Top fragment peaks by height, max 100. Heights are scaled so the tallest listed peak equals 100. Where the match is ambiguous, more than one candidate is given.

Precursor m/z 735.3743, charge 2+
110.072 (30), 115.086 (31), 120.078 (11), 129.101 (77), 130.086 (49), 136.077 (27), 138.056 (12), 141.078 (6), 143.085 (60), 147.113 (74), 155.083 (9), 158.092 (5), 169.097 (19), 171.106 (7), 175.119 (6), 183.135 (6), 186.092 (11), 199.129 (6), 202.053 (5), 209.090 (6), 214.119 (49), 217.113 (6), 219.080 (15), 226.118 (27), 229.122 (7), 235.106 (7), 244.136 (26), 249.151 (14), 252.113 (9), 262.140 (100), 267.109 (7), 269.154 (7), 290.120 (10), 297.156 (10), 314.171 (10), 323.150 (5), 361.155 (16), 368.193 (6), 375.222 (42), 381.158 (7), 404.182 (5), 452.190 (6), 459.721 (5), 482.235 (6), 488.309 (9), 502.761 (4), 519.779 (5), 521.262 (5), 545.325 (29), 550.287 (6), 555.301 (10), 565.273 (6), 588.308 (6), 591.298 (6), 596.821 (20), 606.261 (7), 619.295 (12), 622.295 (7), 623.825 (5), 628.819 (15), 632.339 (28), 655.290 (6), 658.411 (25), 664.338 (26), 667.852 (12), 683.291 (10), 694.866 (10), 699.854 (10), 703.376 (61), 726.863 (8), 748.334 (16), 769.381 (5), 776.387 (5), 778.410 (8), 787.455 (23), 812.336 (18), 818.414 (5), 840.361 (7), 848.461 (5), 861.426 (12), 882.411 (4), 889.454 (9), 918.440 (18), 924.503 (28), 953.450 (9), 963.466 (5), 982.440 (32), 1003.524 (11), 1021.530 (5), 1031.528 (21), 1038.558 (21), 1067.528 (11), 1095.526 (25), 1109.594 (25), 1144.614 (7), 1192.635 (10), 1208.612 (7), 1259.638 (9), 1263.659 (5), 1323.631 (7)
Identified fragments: 147.113 -> y1, 262.140 -> y2, 375.222 -> y3, 488.309 -> y4, 545.325 -> y5, 658.411 -> y6, 787.455 -> y7, 1038.558 -> y9, 519.779 -> y9++, 1109.594 -> y10, 555.301 -> y10++, 628.819 -> y11++, 664.338 -> y12++, 699.854 -> y13++, 214.119 -> b3, 361.155 -> b4, 683.291 -> b7, 812.336 -> b8, 982.440 -> b10, 1095.526 -> b11, 1208.612 -> b12, 1323.631 -> b13, 129.101 -> y1-H2O, 130.086 -> y1-NH3, 1021.530 -> y9-NH3, 1192.635 -> y11-CH4SO, 596.821 -> y11-CH4SO++, 632.339 -> y12-CH4SO++, 667.852 -> y13-CH4SO++, 297.156 -> b4-CH4SO, 368.193 -> b5-CH4SO, 482.235 -> b6-CH4SO, 619.295 -> b7-CH4SO, 748.334 -> b8-CH4SO, 861.426 -> b9-CH4SO, 918.440 -> b10-CH4SO, 1031.528 -> b11-CH4SO, 1144.614 -> b12-CH4SO, 1259.638 -> b13-CH4SO, 115.086 -> a2, 1067.528 -> a11, 703.376 -> parent-CH4SO++, 726.863 -> parent-NH3++, 219.080 -> int AM[+15.9949], 267.109 -> int HE, 452.190 -> int ANHE, 110.072 -> imm. H
Plausible peptides:
1) AAAM[+15.9949]ANHELGLLDK (confidence 0.99)
Chemical formula: C62H104N18O21S | Error: -0.2 ppm | Share of listed intensity explained: 67% | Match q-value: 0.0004 | Observed mass: 1468.734 Da

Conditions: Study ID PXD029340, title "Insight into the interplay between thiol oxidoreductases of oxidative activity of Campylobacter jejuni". Organism: Campylobacter jejuni subsp. jejuni 81116. The digest was prepared with trypsin. Mass spectrometer: Q Exactive.